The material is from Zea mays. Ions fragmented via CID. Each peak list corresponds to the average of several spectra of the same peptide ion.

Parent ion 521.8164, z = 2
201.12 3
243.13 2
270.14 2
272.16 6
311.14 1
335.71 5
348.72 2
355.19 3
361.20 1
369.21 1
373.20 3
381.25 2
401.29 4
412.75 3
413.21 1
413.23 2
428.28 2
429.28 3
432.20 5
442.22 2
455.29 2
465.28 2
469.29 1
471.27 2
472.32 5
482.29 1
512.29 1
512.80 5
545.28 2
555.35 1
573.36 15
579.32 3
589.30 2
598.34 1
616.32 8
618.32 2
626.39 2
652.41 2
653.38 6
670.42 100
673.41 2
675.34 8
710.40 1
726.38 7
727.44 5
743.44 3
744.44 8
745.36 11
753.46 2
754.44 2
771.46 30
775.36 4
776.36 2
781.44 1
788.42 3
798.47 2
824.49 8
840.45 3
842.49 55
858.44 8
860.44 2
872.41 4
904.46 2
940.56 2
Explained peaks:
401.29,y3 +LLR
472.32,y4 +A
573.36,y5 +T
670.42,y6 +P
335.71,y6^2
771.46,y7 +T
842.49,y8 +A
201.12,b2 +SL
272.16,b3 +A
373.20,b4 +T
455.29,y4-NH3
555.35,y5-H2O
652.41,y6-H2O
653.38,y6-NH3
753.46,y7-H2O
754.44,y7-NH3
824.49,y8-H2O
412.75,y8-H2O^2
413.23,y8-NH3^2
469.29,y9-H2O^2
355.19,b4-H2O
512.80,precursor-H2O^2
270.14,internal-ATP
Proposed peptide: SLATPTALLR
Chance of being right: 99%
Runners-up: none found
Modifications: none; Calculated mass: 1041.6182 Da; Matched intensity: 68%